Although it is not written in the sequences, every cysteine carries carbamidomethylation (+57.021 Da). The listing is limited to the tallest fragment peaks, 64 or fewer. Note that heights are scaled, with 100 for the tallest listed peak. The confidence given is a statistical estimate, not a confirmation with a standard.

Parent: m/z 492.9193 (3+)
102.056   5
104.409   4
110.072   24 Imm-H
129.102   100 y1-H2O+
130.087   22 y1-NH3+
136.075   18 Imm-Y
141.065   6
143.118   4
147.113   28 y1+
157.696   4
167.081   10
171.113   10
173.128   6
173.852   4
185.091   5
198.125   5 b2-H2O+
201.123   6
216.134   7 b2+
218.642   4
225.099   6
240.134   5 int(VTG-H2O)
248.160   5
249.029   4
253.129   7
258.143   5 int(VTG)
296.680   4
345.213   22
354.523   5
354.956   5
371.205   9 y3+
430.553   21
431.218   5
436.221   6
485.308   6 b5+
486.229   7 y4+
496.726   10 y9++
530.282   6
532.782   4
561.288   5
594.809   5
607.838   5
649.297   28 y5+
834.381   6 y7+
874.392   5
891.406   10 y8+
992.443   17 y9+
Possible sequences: {"SKGLVTGGQYDSHK": "near certain, 99%"}
Modified residues: none
Chemical formula: C63H101N19O22
Theoretical neutral mass: 1475.7369 Da
Mass error: -0.5 ppm
Explained intensity: 62%
Bond coverage: 8 of 13
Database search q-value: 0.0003
Organism: Nematostella vectensis
Observed mass: 1475.736 Da
Order not fixed by the main ion series: S1-K2, G3-V5, G8-Q9, S12-H13

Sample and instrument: The sample derives from Nematostella vectensis. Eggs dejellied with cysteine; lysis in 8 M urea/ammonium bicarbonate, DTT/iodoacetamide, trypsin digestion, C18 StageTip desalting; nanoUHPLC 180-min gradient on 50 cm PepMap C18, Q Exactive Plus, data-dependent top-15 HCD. Protein digestion was performed with trypsin. Peptide fragmentation: HCD.